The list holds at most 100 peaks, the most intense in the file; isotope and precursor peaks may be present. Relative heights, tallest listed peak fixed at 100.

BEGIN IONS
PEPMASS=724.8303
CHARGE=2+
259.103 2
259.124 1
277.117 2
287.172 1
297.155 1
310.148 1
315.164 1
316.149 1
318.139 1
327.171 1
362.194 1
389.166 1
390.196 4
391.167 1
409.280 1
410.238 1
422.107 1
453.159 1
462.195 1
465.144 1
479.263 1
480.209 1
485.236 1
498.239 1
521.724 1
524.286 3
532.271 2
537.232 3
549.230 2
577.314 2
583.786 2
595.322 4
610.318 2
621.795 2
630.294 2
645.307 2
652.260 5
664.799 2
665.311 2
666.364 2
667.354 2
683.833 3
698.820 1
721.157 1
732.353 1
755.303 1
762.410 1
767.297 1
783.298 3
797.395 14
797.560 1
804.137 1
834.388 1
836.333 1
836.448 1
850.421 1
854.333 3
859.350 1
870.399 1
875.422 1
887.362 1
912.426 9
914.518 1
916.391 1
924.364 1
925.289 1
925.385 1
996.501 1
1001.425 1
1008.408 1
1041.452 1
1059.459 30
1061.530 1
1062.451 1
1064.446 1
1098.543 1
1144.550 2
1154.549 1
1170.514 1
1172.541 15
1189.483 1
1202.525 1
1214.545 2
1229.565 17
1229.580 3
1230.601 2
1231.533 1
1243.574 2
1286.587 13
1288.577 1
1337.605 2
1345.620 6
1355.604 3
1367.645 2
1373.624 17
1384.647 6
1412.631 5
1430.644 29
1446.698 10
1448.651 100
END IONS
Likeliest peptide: TAIHTAAMDM(+15.99)LGGSG (almost certain)
PTMs: oxidation on M10
Chemical formula: C58H97N17O22S2
Theoretical neutral mass: 1447.6436 Da
Intensity explained: 68%
Cleavages seen: 10 of 14
Measured neutral mass: 1447.646 Da
Specificity: one end was not made by the enzyme
Fragment annotation:
* 259.10 = y4-H2O
* 277.12 = y4
* 315.16 = int(LGGS)
* 390.20 = y5
* 465.14 = int(AMDM(+15.99))
* 524.29 = b5
* 537.23 = y6
* 577.31 = b6-H2O
* 595.32 = b6
* 652.26 = y7
* 665.31 = y14-H2O(2+)
* 666.36 = b7
* 783.30 = y8
* 797.40 = b8
* 836.33 = y9-H2O
* 854.33 = y9
* 912.43 = b9
* 925.39 = y10
* 1008.41 = y11-H2O
* 1041.45 = b10-H2O
* 1059.46 = b10
* 1144.55 = a11
* 1154.55 = b11-H2O
* 1172.54 = b11
* 1229.57 = b12
* 1286.59 = b13
* 1345.62 = a14
* 1355.60 = b14-H2O
* 1373.62 = b14
* 1448.65 = precursor

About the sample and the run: Sampled organism(s): Mus musculus. Conditions of this sample: material: kidney. The digestion used trypsin. Measurements were performed with timsTOF Pro as the instrument. The peak lists were processed by MaxQuant, which moves fragments of known charge to their 1+ m/z.